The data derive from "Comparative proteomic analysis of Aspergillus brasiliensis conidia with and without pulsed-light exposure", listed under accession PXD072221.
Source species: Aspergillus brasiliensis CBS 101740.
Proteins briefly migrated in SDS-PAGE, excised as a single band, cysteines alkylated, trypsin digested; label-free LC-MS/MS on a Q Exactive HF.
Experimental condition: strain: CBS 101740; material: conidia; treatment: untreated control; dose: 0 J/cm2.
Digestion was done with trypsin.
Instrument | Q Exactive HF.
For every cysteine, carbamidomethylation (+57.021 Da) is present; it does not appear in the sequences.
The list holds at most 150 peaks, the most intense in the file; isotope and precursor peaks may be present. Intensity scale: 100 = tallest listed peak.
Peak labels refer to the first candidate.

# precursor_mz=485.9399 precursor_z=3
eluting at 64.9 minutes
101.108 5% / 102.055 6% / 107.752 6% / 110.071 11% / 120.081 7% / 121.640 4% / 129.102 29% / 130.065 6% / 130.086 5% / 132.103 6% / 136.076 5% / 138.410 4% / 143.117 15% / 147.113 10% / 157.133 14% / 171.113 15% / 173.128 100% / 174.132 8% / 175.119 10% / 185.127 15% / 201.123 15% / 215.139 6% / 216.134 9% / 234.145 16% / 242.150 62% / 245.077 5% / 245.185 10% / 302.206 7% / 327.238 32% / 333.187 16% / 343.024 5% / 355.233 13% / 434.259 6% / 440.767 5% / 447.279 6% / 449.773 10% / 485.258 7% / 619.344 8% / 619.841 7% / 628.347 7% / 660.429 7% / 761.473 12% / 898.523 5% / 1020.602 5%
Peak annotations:
mz,ion
101.108,immonium K
102.055,immonium E
110.071,immonium H
129.102,y1-H2O
130.086,y1-NH3
147.113,y1
173.128,a2
174.132,a2 M+1
201.123,b2
215.139,internal-TL
216.134,y2-H2O
234.145,y2
245.077,internal-ED
434.259,y4
440.767,y8-H2O^2
449.773,y8^2
619.344,y11-H2O^2
619.841,y11-H2O^2 M+1
628.347,y11^2
660.429,y6
761.473,y7
898.523,y8
Interpretation: SIEDIHTLLSLSK, 99%
Mods: none
Formula: C64H110N16O22
Error: -0.1 ppm
Bonds covered: 7 of 12